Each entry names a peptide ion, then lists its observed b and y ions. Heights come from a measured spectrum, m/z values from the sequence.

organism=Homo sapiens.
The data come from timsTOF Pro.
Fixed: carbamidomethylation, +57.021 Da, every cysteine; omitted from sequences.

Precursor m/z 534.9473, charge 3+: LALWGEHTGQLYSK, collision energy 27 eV
234.145	100	y2+
298.213	58	b3+
397.208	47	y3+
510.292	21	y4+
653.315	53	y11++
695.372	34	y6+
709.857	87	y12++
745.375	39	y13++
933.479	40	y8+
1093.542	71	b10+
1119.543	33	y10+

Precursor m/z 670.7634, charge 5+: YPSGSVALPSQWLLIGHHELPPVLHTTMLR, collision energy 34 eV
348.155	100	b3+
405.177	65	b4+
520.291	55	y4+
534.305	39	y9++
582.832	59	y10++
591.277	37	b6+
621.339	54	y5+
662.314	31	b7+
758.398	27	y6+
775.398	48	b8+
871.482	52	y7+
926.007	59	y16++
970.550	35	y8+
982.549	45	y17++
1039.091	50	y18++
1067.603	32	y9+
1087.542	34	b11+
1164.656	4	y10+
1196.160	37	y20++
1277.740	21	y11+

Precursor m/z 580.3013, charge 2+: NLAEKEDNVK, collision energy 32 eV
228.134	100	b2+
299.171	32	b3+
360.224	56	y3+
428.214	43	b4+
475.251	48	y4+
604.294	37	y5+
732.389	44	y6+
861.431	47	y7+
914.421	68	b8+
932.468	93	y8+
1013.490	52	b9+

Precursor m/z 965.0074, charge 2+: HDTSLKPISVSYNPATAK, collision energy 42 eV
253.093	100	b2+
441.173	65	b4+
487.287	59	y5+
554.257	45	b5+
601.330	20	y6+
682.352	36	b6+
851.426	41	y8+
892.489	57	b8+
1037.526	79	y10+
1078.589	29	b10+
1247.663	62	y12+
1328.684	54	b12+
1375.758	32	y13+
1442.727	36	b13+

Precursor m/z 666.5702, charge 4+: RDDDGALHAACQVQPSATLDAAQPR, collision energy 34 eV
272.172	26	y2+
387.162	25	b3+
400.230	26	y3+
440.699	33	b8++
471.267	17	y4+
502.189	18	b4+
511.736	30	b10++
542.305	34	y5+
559.211	17	b5+
563.796	48	y11++
591.751	100	b11++
630.248	27	b6+
655.781	23	b12++
657.331	46	y6+
705.315	28	b13++
743.332	42	b7+
769.344	18	b14++
770.416	26	y7+
861.387	35	b16++
871.463	12	y8+
880.391	49	b8+
942.500	34	y9+
951.428	32	b9+
1022.465	15	b10+
1029.532	2	y10+
1126.585	70	y11+
1254.644	15	y12+